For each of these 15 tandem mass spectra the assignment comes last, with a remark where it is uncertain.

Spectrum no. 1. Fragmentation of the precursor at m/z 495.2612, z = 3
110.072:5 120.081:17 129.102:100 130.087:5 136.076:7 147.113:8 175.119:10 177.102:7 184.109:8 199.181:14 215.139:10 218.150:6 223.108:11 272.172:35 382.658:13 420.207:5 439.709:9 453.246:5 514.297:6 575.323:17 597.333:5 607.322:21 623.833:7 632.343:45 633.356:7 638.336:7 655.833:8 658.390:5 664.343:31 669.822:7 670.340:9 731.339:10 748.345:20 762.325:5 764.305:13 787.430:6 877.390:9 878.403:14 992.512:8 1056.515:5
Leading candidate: [Carbamidomethyl]-VNGRPLEM[Oxidation]IEPR (40%)
Ion assignments:
ion	m/z
y1 +R	175.119
y2 +P	272.172
y4 +IE	514.297
y10++	607.322
y11++ +N	664.343
y5-CH4SO	597.333
y10-CH4SO++	575.323
y11-CH4SO++	632.343
y11-NH3++	655.833
a1	129.102

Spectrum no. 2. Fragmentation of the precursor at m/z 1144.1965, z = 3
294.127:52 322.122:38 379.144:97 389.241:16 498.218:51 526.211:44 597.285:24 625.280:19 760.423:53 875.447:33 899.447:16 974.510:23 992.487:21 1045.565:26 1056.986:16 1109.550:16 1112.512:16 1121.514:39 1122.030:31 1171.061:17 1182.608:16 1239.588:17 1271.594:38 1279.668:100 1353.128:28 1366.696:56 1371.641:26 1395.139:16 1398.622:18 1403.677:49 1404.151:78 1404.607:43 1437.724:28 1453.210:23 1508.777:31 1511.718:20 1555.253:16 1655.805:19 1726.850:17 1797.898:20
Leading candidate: C[Propionamide]FGFVTYSNVEEADAAM[Oxidation]AASPHAVDGNTVELK (75%)
Ion assignments:
ion	m/z
y3 +ELK	389.241
y7	760.423
y8 +D	875.447
y9 +V	974.510
y10 +A	1045.565
y11 +H	1182.608
y12 +P	1279.668
y13 +S	1366.696
y14 +A	1437.724
y15 +A	1508.777
y16 +M[Oxidation]	1655.805
y17 +A	1726.850
y18 +A	1797.898
y18++	899.447
y20++ +AD	992.487
y21++ +E	1056.986
y22++ +E	1121.514
y23++ +V	1171.061
y25++ +SN	1271.594
y26++ +Y	1353.128
y30++	1555.253
b2 +C[Propionamide]F	322.122
b3 +G	379.144
b4 +F	526.211
b5 +V	625.280
y22-H2O++	1112.512
y25-CH4SO++	1239.588
y27-NH3++	1395.139
a2	294.127
a4	498.218
a5	597.285

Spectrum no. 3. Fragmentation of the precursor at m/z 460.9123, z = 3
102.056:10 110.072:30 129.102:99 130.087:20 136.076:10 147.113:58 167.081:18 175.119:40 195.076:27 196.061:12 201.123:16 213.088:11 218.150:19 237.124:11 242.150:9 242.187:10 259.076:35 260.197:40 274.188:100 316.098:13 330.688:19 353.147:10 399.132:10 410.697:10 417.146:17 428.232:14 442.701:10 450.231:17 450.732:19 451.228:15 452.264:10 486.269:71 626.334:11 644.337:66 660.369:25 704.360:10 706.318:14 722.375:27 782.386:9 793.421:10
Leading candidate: NGM[Oxidation]VLKPH[Carbamidomethyl]FHK (20%); NGM[Oxidation]VLKPHFH[Carbamidomethyl]K (15%)
Same sequence; the site is what is uncertain.
Ion assignments under the best match:
ion	m/z
y1 +K	147.113
y5	722.375
y1-H2O	129.102
y1-NH3	130.087
Imm-H	110.072

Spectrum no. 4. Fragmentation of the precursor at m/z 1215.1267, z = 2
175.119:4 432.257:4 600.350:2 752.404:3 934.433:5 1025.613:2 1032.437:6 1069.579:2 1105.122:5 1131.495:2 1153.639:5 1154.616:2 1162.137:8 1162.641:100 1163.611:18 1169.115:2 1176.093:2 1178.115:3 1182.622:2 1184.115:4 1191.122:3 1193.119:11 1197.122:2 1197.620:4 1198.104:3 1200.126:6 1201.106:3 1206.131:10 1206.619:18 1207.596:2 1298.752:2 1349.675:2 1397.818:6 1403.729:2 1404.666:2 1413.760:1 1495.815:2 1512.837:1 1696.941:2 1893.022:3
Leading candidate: GIAYVEFVDVSSVPLAIGLTGQR plus a calcium ion in place of two protons (+37.947 Da), site not determined (40%)
Ion assignments:
ion	m/z
y1 +R	175.119
y10	1025.613
y13 +SSV	1298.752
y14 +V	1397.818
y15 +D	1512.837
b9	1032.437
b10 +V	1131.495
y15-NH3	1495.815
y22-NH3++	1178.115
p-H2O++	1206.131
p-NH3++	1206.619

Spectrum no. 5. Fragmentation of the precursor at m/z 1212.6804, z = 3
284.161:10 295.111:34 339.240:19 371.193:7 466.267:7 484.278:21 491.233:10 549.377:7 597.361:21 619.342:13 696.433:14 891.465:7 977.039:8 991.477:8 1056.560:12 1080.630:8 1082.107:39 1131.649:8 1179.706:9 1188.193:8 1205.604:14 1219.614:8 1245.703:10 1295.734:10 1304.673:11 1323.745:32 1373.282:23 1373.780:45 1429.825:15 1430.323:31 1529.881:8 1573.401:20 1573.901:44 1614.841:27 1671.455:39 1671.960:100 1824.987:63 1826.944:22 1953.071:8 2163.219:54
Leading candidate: FM[Oxidation]PVSSLIVGVDLVPIKPLPNVVTLQ[Deamidated]QDITTER (55%); FM[Oxidation]PVSSLIVGVDLVPIKPLPNVVTLQQ[Deamidated]DITTER (45%)
Same sequence; the site is what is uncertain.
Protein match: pre-rRNA 2'-O-ribose RNA methyltransferase FTSJ3 (FTSJ3, Q8IY81)
Residues: 65-97
Protein's organism: Homo sapiens
Ion assignments under the best match:
ion	m/z
y5	619.342
y8 +Q[Deamidated]QD	991.477
y10 +TL	1205.604
y11 +V	1304.673
y14 +PNV	1614.841
y16 +PL	1824.987
y17 +K	1953.071
y17++	977.039
y19 +PI	2163.219
y19++	1082.107
y20++ +V	1131.649
y21++ +L	1188.193
y22++ +D	1245.703
y24++ +GV	1323.745
y25++ +V	1373.282
y26++ +I	1429.825
y28++ +SL	1529.881
y29++ +S	1573.401
y31++ +PV	1671.455
b2 +FM[Oxidation]	295.111
b4 +PV	491.233
b8	891.465
int. PVS	284.161
int. PIK	339.240
int. LQ[Deamidated]Q	371.193
int. PVSSL	484.278
int. PIKPL	549.377
int. PVSSLI	597.361
y25++ iso1	1373.780
y26++ iso1	1430.323
y29++ iso1	1573.901
y31++ iso1	1671.960

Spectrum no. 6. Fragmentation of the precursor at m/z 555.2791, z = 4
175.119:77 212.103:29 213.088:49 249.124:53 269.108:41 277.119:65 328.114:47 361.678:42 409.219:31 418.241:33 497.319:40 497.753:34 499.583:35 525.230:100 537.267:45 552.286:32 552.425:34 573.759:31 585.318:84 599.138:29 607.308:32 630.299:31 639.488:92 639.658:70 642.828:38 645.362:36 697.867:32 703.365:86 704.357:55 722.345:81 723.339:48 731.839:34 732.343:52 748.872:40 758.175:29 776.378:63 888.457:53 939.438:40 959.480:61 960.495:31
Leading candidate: HEK[Methyl]PTDPDDPLADQNIKDR (45%); HE[Methyl]KPTDPDDPLADQNIKDR (40%)
Same sequence; the site is what is uncertain.
Protein match: Pre-mRNA-splicing factor RBM22 (RBM22, Q9NW64)
Residues: 183-201
Protein's organism: Homo sapiens
Ion assignments under the best match:
ion	m/z
y1 +R	175.119
y3 +KD	418.241
y5 +NI	645.362
y7 +DQ	888.457
y8 +A	959.480
y10++ +PL	585.318
y11++ +D	642.828
y13++ +PD	748.872
y13+++	499.583
b3 +HEK[Methyl]	409.219
b6 +PTD	722.345
b6++	361.678
b9++ +PDD	525.230
b10++ +P	573.759
b11++ +L	630.299
b13++ +AD	723.339
int. DP	213.088
int. DPD	328.114

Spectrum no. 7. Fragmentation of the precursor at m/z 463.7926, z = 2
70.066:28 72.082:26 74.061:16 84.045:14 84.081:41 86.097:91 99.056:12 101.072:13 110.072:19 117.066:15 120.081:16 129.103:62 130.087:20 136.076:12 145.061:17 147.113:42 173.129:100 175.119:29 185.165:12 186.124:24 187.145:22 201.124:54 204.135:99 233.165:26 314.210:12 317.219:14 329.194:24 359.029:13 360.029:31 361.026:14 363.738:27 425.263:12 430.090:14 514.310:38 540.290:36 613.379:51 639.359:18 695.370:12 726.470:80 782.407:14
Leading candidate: TVIVK[Carbamidomethyl]GPR (75%)
Ion assignments:
ion	m/z
y1 +R	175.119
y3 +GP	329.194
y4 +K[Carbamidomethyl]	514.310
y5 +V	613.379
y6 +I	726.470
y6++	363.738
b2 +TV	201.124
b3 +I	314.210
a1	74.061
a2	173.129
Imm-P	70.066
Imm-V	72.082
Imm-L/I	86.097

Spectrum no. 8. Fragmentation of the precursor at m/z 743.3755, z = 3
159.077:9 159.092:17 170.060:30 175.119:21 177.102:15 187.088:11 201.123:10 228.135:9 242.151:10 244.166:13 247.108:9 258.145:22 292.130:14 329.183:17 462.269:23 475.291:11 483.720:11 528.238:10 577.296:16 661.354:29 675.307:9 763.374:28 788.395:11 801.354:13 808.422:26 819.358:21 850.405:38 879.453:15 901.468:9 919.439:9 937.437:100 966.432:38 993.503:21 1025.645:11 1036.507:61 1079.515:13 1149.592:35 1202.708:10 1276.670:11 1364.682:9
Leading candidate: [Carbamidomethyl]-FSPNTSQFLLVSSWDTSVR (60%)
Ion assignments:
ion	m/z
y1 +R	175.119
y4 +TSV	462.269
y5 +D	577.296
y6 +W	763.374
y7 +S	850.405
y8 +S	937.437
y9 +V	1036.507
y10 +L	1149.592
b2 +[Carbamidomethyl]-FS	292.130
b7	819.358
b8 +F	966.432
b9 +L	1079.515
b7-H2O	801.354
a1	177.102
int. PNTSQ	528.238
int. PNTSQF	675.307
Imm-W	159.092

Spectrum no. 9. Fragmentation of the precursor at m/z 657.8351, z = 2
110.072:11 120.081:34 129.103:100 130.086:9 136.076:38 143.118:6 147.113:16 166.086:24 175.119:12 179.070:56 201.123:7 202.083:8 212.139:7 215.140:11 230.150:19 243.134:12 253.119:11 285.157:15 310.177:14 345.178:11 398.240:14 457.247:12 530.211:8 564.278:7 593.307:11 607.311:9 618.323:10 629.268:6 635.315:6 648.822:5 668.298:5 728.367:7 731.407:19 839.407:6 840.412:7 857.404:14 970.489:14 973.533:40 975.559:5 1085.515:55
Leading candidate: TKDIED[Carbamidomethyl]VFYK (60%); TKDIE[Carbamidomethyl]DVFYK (10%)
Same sequence; the site is what is uncertain.
Ion assignments under the best match:
ion	m/z
y1 +K	147.113
y2 +Y	310.177
y3 +F	457.247
y5 +D[Carbamidomethyl]V	728.367
y6 +E	857.404
y7 +I	970.489
y8 +D	1085.515
y9++ +K	607.311
b2 +TK	230.150
b3 +D	345.178
y1-H2O	129.103
y1-NH3	130.086
b2-H2O	212.139
b7-H2O	840.412
p-H2O++	648.822
int. IE-CO	215.140
int. IE	243.134
int. DIED[Carbamidomethyl]	530.211
Imm-F	120.081
Imm-Y	136.076

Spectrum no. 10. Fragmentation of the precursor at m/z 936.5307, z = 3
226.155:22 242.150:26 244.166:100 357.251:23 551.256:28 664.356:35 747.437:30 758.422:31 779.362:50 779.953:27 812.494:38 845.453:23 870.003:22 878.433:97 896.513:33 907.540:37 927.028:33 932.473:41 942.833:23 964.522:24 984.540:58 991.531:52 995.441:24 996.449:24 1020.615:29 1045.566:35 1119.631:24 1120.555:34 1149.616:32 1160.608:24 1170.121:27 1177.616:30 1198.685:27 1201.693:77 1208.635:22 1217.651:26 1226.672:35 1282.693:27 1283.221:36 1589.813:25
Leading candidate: ALGLGVEQLPVVFEDVVLHQATILPK plus a sodium ion in place of a proton (+21.982 Da), site not determined (40%)
Ion assignments:
ion	m/z
y2 +PK	244.166
y3 +L	357.251
y8	907.540
y9 +L	1020.615
y21++	1198.685
b3 +ALG	242.150
b15	1589.813
b24++	1282.693
y2-H2O	226.155
b22-H2O++	1160.608
b23-NH3++	1217.651

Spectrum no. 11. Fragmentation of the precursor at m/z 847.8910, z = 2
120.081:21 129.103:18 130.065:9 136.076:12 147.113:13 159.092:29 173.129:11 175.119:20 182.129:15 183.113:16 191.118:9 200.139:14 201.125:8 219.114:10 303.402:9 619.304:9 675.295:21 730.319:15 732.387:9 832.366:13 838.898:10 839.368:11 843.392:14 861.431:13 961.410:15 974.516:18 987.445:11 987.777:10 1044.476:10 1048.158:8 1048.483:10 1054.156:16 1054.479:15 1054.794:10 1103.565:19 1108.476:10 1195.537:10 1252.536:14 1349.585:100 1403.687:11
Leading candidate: [Carbamidomethyl]-M[Oxidation]SGGWELELNGTEAK (65%)
Ion assignments:
ion	m/z
y1 +K	147.113
y6	619.304
y7 +L	732.387
y8 +E	861.431
y9 +L	974.516
y10 +E	1103.565
y13 +GGW	1403.687
y1-H2O	129.103
y2-H2O	200.139
y2-NH3	201.125
p-NH3++	839.368
Imm-W	159.092

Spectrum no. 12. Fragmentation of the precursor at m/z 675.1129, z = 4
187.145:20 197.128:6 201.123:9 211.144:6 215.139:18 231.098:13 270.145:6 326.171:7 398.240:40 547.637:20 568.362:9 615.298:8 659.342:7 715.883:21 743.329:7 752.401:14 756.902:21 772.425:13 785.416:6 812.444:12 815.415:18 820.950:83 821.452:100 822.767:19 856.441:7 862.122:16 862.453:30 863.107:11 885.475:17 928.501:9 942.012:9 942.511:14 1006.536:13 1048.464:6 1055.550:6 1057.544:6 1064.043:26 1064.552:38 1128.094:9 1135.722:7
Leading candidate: LTEVKDELEPLLELVEQGIIPPGK and a calcium ion in place of two protons (+37.947 Da), position not fixed by the fragments (90%)
Protein match: Something about silencing protein 10 (UTP3, Q9NQZ2)
Residues: 237-260
Protein's organism: Homo sapiens
Ion assignments:
ion	m/z
y4	398.240
y12++	659.342
y13++ +L	715.883
y14++ +L	772.425
y15++ +P	820.950
y16++ +E	885.475
y17++ +L	942.012
y18++ +E	1006.536
y19++ +D	1064.043
y20++ +K	1128.094
y20+++	752.401
y21+++ +V	785.416
y23+++ +TE	862.122
b2 +LT	215.139
b7	815.415
b8 +L	928.501
b9 +E	1057.544
y15-NH3++	812.444
b2-H2O	197.128
b3-H2O	326.171
a2	187.145
int. PL	211.144
int. TE	231.098
y15++ iso1	821.452
y23+++ iso1	862.453
y17++ iso1	942.511
y19++ iso1	1064.552

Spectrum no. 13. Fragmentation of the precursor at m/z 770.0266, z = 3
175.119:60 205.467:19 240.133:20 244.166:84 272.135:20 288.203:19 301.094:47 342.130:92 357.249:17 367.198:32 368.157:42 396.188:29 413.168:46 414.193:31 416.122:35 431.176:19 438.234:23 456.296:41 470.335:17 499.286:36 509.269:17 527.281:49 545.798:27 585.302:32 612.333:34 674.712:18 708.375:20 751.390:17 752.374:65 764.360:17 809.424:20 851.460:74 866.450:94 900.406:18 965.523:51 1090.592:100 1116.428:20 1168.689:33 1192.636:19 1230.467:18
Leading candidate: M[Dioxidation]HDLNTDQENLVGTHDAPIR (85%)
Calculated mass: 2307.0550 Da
Mass error: +1.3 ppm
Matched intensity: 31%
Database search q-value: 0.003
Protein match: Mitotic checkpoint protein BUB3 (BUB3, O43684)
Residues: 81-100
Protein's organism: Homo sapiens
Order not fixed by the main ion series: M1-H2, L4-E9, H15-D16, A17-P18
Ion assignments:
ion	m/z
y1 +R	175.119
y2 +I	288.203
y4 +AP	456.296
y6 +HD	708.375
y7 +T	809.424
y8 +G	866.450
y9 +V	965.523
y11 +NL	1192.636
b2 +M[Dioxidation]H	301.094
b3 +D	416.122
b9	1116.428
b10 +N	1230.467
p-NH3+++	764.360

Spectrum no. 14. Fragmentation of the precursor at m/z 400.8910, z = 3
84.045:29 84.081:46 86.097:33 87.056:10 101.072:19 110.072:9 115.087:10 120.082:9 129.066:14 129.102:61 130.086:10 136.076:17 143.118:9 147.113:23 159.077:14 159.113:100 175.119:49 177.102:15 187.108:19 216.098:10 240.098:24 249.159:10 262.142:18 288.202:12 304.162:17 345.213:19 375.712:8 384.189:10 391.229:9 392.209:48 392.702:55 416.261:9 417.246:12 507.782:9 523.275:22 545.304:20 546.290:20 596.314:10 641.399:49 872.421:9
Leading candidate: QQRLQEIER selected as M+1 (90%); SVASSQPAKPTK (5%)
The evidence is split between these peptides.
Calculated mass: 1198.6418 Da
Matched intensity: 28%
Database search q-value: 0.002
Protein match: Vitamin K-dependent gamma-carboxylase (GGCX, P38435)
Residues: 663-671
Protein's organism: Homo sapiens
Order not fixed by the main ion series: Q1-Q5
Ion assignments under the best match:
ion	m/z
y1 +R	175.119
y2 +E	304.162
y3 +I	417.246
y4 +E	546.290
b6++	392.209
b2-NH3	240.098
a1	101.072
Imm-E-H2O	84.045
Imm-L/I	86.097

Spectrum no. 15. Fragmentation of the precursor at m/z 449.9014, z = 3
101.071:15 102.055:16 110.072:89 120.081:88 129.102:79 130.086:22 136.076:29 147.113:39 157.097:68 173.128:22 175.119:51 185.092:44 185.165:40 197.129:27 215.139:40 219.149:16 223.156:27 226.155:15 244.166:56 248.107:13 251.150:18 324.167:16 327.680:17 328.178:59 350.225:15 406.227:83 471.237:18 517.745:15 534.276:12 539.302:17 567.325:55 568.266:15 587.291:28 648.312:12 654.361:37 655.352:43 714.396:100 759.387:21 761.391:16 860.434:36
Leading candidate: LVTC[Propionamide]TGYHQVR (90%)
Calculated mass: 1346.6765 Da
Mass error: +4.3 ppm
Matched intensity: 25%
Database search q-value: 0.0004
Protein match: WD repeat-containing protein 74 (WDR74, Q6RFH5)
Residues: 198-208
Protein's organism: Homo sapiens
Order not fixed by the main ion series: L1-V2, G6-Y7, H8-V10
Ion assignments:
ion	m/z
y1 +R	175.119
y4 +HQV	539.302
y6 +GY	759.387
y7 +T	860.434
y8++ +C[Propionamide]	517.745
y9++ +T	568.266
b10++	587.291
a2	185.165
Imm-Q	101.071
Imm-H	110.072
Imm-Y	136.076

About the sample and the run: Sample source (organism): Homo sapiens. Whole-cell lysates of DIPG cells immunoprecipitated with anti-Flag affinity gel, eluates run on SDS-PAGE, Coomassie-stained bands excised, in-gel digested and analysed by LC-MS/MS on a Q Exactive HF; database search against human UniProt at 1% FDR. The sample: material: anti-Flag immunoprecipitate from whole-cell lysate; extract: Flag affinity pull-down, SDS-PAGE gel bands. Proteins were digested with trypsin. These are HCD spectra acquired on Q Exactive HF.